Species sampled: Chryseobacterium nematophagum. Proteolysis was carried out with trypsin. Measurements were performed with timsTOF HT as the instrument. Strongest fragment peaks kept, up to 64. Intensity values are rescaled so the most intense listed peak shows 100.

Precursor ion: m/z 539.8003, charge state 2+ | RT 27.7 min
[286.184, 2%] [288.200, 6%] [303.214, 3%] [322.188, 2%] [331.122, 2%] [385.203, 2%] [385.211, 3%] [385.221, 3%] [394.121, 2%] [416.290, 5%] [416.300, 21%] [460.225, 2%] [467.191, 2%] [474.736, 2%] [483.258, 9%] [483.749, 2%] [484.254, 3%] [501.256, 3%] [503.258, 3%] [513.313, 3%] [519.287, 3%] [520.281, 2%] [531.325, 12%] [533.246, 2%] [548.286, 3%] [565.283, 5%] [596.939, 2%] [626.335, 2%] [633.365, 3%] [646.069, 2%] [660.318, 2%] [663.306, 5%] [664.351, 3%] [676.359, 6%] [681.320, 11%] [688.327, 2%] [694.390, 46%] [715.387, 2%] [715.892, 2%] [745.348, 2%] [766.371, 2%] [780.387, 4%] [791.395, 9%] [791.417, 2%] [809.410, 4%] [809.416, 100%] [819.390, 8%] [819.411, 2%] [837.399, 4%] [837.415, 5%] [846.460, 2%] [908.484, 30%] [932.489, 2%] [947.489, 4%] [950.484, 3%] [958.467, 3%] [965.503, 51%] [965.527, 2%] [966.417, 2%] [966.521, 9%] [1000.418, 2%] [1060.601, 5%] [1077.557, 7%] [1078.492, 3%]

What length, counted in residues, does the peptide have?
A total of 9 residues.

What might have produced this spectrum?
LGVDYDLRK, near certain, 99%

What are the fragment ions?
286.18 (y2-NH3) | 303.21 (y2) | 385.21 (b4) | 385.22 (int(DLR)) | 416.30 (y3) | 483.26 (y8++) | 513.31 (y4-H2O) | 531.33 (y4) | 548.29 (int(YDLR)) | 663.31 (b6) | 694.39 (y5) | 809.42 (y6) | 908.48 (y7) | 932.49 (b8) | 947.49 (y8-H2O) | 965.50 (y8)

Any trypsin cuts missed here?
1 (after R8).

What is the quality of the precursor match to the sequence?
Calculation gives m/z 539.7982, hence an error of +3.9 ppm.

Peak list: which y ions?
y2, y3, y4, y5, y6, y7 and y8.

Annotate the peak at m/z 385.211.
It is b4 at m/z 385.211: the first 4 residues (LGVD), charge 1+.